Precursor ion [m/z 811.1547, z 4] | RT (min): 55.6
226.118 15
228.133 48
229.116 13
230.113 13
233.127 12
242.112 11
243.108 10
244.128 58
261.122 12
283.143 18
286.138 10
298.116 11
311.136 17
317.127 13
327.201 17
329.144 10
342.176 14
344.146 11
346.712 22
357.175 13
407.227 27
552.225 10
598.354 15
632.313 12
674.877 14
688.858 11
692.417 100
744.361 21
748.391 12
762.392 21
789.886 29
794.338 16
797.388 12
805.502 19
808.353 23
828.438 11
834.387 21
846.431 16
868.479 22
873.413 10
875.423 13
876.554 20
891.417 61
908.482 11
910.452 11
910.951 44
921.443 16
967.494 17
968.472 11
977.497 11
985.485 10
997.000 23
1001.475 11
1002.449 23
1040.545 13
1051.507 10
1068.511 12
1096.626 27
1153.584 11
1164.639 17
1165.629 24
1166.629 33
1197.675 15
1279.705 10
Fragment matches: 692.42 y6; 346.71 y6(2+); 805.50 y7; 876.55 y8; 1096.63 y10; 828.44 y14(2+); 1040.55 y18(2+); 908.48 y25(3+); 632.31 b6; 985.49 b28(3+); 242.11 b3-H2O; 226.12 internal GVS-H2O; 244.13 internal GVS; 317.13 internal GC(+57.02)V; 329.14 internal GDGV
ID: TTGC(+57.02)VLDSGDGVSHTVPIYE(+57.02)GYALPHAVIR
Reliability: 25%
Other contenders: TTGC(+57.02)VLDSGDGVSH(+57.02)TVPIYEGYALPHAVIR, probability 10%; something unlisted, probability 65%

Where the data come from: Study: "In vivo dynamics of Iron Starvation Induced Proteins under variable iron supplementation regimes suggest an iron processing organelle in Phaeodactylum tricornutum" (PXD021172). Organism: Phaeodactylum tricornutum. Digestion of the proteins employed trypsin. Source instrument: Q Exactive Plus.